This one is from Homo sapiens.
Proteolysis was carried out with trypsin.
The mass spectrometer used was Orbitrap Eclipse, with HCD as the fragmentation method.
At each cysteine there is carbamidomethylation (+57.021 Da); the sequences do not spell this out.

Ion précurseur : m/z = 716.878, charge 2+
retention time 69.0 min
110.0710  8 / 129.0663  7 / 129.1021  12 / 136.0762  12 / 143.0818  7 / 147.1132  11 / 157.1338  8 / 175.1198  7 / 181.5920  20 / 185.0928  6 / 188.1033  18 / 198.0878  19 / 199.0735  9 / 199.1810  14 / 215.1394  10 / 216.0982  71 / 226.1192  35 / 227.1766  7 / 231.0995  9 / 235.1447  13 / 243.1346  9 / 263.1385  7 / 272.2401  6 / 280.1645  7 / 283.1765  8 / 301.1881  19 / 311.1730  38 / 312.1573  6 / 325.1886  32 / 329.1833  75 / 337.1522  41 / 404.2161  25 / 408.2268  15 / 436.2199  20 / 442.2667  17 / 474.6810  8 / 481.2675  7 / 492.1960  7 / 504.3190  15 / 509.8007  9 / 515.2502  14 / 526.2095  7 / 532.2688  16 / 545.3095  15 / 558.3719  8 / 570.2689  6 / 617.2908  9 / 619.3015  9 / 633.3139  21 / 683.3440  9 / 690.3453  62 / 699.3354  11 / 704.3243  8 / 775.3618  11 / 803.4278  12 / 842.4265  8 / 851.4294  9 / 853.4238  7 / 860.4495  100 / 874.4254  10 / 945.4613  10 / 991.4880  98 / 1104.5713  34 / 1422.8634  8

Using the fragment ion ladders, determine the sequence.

Since the precursor at m/z 716.878 has charge 2+, its neutral mass is 1431.741 Da.

Reading from the C-terminal end, the y series starts at water plus a proton (19.018):
y1 147.1132: +128.0954 = K
y 404.2161: +257.1029 = a mass that would fit A + W, or C(+57.02) + P, or E + Q
y 532.2688: +128.0527 = Q
y 633.3139: +101.0451 = T
y 690.3453: +57.0314 = G
y 803.4278: +113.0825 = L/I
y 860.4495: +57.0217 = G
y 991.4880: +131.0385 = M
y 1104.5713: +113.0833 = L/I
What remains between the final y ion and the whole peptide (MH+)? 328.18 = a gap that this step does not resolve

b ladder (N-terminus first), start = proton (1.007):
b2 216.0982: +215.0909 = a mass that would fit N + T, or Q + S
b3 329.1833: +113.0851 = L/I
b4 442.2667: +113.0834 = L/I

What the steps support is <gap 215.0909>LLMGLGTQ<gap 257.1029>K; they leave the rest open. Read L as L or I.

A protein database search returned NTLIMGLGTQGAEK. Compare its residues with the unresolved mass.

215.0909: NT, 215.091 by calculation
257.1029: GAE, 257.101 by calculation
Total: 1431.739 Da calculated, 1431.741 Da from the precursor.

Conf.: confident, 99%
Fragment ions: 860.4495 y(9) | 991.4880 y(10) | 329.1833 b(3) | 216.0982 b(2) | 690.3453 y(7) | 311.1730 b(3)-18 | 1104.5713 y(11) | 404.2161 y(4) | 633.3139 y(6) | 198.0878 b(2)-18 | 301.1881 a(3) | 188.1033 a(2) | 442.2667 b(4) | 532.2688 y(5) | 515.2502 y(5)-17 | 199.1810 internal LI-28 | 129.1021 y(1)-18 | 803.4278 y(8) | 147.1132 y(1) | 215.1394 internal TL | 199.0735 b(2)-17 | 129.0663 internal GA | 227.1766 internal LI | 312.1573 b(3)-17